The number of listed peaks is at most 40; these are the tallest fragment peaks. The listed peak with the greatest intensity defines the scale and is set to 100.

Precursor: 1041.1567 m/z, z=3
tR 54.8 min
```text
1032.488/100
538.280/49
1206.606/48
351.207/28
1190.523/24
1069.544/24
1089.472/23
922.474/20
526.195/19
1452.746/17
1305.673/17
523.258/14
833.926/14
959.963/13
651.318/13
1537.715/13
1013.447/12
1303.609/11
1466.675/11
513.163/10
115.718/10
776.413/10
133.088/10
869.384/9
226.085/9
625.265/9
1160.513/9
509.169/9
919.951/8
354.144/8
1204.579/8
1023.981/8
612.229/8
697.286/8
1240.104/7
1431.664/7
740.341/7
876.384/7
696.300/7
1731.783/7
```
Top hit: ENQGDVAFINDPANVAYLTGYESDPHER [0.90]
Modifications: none
Elemental formula: C135H197N37O49
Calculated monoisotopic mass: 3120.4061 Da
Matched intensity: 37%
Bond coverage: 11 of 27
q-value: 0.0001
Taxon: Carnobacterium maltaromaticum
Neutral mass: 3120.448 Da
Peak labels:
ion	m/z
y_4	538.28
y_10	1190.52
y_9	1089.47
b_5-H2O	526.20
y_17²⁺	959.96
y_13	1537.72
y_11	1303.61
y_12	1466.68
y_7	869.38
b_2-H2O	226.09
b_6-H2O	625.27
b_3-H2O	354.14
y_21²⁺	1204.58
b_7-NH3	697.29
y_22²⁺	1240.10
y_6	740.34
b_7-H2O	696.30
Likely also present: ENGDDVFVHFSAIQGDGFK (2+), giving y_3 351.21, y_5 523.26, y_6 651.32, b_8 876.38, y_9 922.47, b_9 1013.45, y_10 1069.54, b_10 1160.51, y_11 1206.61, y_12 1305.67, y_13 1452.75, b_16 1731.78

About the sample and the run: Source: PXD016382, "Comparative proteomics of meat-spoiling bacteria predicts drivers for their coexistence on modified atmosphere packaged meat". Sample details: material: bacterial cells; medium: meat simulation medium; time: exponential growth phase. Proteolytic enzyme: trypsin. Mass spectrometer Q Exactive HF-X, fragmentation HCD.